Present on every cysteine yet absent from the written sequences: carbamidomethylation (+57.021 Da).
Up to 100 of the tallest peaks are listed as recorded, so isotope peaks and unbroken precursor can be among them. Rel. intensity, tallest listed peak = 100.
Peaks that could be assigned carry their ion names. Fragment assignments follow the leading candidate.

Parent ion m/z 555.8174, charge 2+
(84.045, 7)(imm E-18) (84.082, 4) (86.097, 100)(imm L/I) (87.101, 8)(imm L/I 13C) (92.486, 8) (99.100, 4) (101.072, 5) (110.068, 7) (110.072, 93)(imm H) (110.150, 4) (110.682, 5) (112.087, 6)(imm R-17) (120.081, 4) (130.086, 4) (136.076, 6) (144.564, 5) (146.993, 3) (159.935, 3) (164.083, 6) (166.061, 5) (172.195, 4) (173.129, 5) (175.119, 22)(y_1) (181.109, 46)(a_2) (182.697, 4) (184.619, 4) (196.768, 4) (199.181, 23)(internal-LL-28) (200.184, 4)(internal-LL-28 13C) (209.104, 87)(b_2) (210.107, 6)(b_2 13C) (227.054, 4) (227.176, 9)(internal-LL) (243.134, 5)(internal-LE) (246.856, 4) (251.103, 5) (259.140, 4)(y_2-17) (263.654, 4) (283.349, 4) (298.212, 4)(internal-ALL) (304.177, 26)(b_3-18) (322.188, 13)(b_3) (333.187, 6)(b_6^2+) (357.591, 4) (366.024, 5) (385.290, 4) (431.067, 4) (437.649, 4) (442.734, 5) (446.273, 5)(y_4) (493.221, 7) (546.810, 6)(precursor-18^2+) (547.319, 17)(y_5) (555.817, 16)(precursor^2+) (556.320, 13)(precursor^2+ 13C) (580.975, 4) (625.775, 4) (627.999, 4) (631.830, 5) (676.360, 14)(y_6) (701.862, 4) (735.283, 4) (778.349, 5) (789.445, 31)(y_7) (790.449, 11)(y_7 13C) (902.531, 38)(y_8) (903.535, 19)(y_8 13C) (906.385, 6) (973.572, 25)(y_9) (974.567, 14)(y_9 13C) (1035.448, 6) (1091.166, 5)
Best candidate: HALLETAVTR
Confidence: 99%
Runners-up: -
PTMs: none | Elemental formula: C48H83N15O15 | Calculated mass: 1109.6193 Da | Precursor mass error: +0.8 ppm | Share of listed intensity explained: 78% | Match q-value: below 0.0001 | From protein: Sidoreflexin (sfxn5a, A0A8C4I6Y8) | Residues: 229-238 | Taxon: Dicentrarchus labrax | Measured neutral mass: 1109.620 Da

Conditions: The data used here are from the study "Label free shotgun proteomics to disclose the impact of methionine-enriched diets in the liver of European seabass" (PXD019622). Source species: Dicentrarchus labrax. Recorded for this sample: material: liver; time: 85 days of feeding. Protease for the digest: trypsin. Analysis was carried out on Q Exactive.